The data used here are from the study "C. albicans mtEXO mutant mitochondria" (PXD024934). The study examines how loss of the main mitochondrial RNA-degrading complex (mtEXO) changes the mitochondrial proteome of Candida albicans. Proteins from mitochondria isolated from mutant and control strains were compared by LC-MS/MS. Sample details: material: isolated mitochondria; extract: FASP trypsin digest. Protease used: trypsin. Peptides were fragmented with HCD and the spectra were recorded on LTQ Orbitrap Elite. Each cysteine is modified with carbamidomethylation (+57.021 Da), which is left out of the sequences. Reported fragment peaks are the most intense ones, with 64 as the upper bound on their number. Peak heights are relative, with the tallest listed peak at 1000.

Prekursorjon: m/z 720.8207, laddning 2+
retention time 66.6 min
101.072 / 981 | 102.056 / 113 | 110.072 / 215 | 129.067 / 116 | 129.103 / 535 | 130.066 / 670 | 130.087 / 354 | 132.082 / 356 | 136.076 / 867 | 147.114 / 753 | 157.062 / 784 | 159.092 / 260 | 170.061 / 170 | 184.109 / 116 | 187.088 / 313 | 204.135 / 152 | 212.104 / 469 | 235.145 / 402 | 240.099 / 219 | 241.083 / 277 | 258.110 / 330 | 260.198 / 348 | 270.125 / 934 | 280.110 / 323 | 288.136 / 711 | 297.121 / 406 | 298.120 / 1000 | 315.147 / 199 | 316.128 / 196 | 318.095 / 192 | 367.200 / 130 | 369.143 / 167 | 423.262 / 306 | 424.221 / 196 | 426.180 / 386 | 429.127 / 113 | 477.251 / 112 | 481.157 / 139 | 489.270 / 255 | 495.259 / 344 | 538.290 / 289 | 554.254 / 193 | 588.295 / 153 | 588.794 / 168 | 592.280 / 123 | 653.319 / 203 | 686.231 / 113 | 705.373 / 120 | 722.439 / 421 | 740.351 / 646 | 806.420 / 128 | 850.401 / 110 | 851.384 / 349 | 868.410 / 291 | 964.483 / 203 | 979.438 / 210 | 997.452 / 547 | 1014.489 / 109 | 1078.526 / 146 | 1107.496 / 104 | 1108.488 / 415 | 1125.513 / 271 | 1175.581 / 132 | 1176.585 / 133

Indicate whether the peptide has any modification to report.
No, none.

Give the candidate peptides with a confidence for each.
EWQEQSDDYLK
Estimated confidence: confident

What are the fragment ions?
147.114 is y1+ | 260.198 is y2+ | 423.262 is y3+ | 538.290 is y4+ | 653.319 is y5+ | 740.351 is y6+ | 868.410 is y7+ | 997.452 is y8+ | 1125.513 is y9+ | 316.128 is b2+ | 129.103 is y1-H2O+ | 130.087 is y1-NH3+ | 850.401 is y7-H2O+ | 851.384 is y7-NH3+ | 979.438 is y8-H2O+ | 1107.496 is y9-H2O+ | 1108.488 is y9-NH3+ | 554.254 is y9-H2O++ | 298.120 is b2-H2O+ | 426.180 is b3-H2O+ | 102.056 is a1+ | 288.136 is a2+ | 240.099 is internal-QE-H2O | 258.110 is internal-QE | 315.147 is internal-WQ | 318.095 is internal-SDD | 481.157 is internal-SDDY | 101.072 is immonium Q | 136.076 is immonium Y | 159.092 is immonium W
Likely interfering peptide: YVPNSATIDQAMK, 2+, precursor 719.36. Ions: 477.251 is y4+ | 592.280 is y5+ | 964.483 is y9+ | 1078.526 is y10+ | 1175.581 is y11+